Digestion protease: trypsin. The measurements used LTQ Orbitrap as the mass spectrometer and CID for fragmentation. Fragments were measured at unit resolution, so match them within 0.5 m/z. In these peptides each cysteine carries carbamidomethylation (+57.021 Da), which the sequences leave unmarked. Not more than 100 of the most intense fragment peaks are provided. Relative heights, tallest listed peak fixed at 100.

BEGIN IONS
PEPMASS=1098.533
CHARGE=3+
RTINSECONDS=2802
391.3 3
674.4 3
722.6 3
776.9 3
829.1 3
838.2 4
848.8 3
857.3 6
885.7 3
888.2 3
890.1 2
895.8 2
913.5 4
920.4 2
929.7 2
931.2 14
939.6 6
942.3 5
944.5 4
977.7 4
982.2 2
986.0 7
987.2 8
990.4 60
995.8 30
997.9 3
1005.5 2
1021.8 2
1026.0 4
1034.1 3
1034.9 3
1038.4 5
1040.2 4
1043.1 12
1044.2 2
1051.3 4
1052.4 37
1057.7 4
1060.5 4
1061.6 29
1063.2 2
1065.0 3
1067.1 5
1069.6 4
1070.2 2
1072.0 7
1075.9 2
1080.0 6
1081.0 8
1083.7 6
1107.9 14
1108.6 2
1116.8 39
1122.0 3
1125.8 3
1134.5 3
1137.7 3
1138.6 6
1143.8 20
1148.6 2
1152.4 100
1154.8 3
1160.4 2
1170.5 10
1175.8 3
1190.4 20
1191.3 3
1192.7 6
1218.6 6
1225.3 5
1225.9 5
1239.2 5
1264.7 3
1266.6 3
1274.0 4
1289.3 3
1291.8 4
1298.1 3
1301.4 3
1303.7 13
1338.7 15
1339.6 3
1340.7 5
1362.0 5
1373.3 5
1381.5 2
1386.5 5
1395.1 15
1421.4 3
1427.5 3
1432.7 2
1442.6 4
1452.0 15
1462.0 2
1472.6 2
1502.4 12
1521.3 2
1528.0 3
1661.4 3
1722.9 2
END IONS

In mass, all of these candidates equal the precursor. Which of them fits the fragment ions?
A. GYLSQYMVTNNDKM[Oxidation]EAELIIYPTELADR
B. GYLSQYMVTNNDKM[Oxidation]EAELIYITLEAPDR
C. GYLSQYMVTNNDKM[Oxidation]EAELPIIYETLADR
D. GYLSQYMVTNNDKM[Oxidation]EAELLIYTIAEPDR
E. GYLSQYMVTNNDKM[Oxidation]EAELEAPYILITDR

Answer: E

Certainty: 0.95
What each peak is: b(15)++ = 895.8 | b(16)++ = 931.2 | b(8) = 942.3 | b(17)-H2O++ or b(17)-NH3++ = 987.2 | y(8) = 990.4 | b(17)++ = 995.8 | b(9) or b(18)-H2O++ = 1043.1 | b(18)++ = 1052.4 | y(9) = 1061.6 | b(19)-H2O++ = 1107.9 | b(19)++ = 1116.8 | y(19)++ = 1125.8 | b(20)-H2O++ or b(20)-NH3++ = 1143.8 | b(20)++ = 1152.4 | y(10) = 1190.4 | y(10) iso1 = 1191.3 | y(21)++ = 1225.9 | y(11) = 1303.7 | b(23)++ = 1338.7 | y(12) = 1432.7 | b(25)++ = 1452.0 | b(26)++ = 1502.4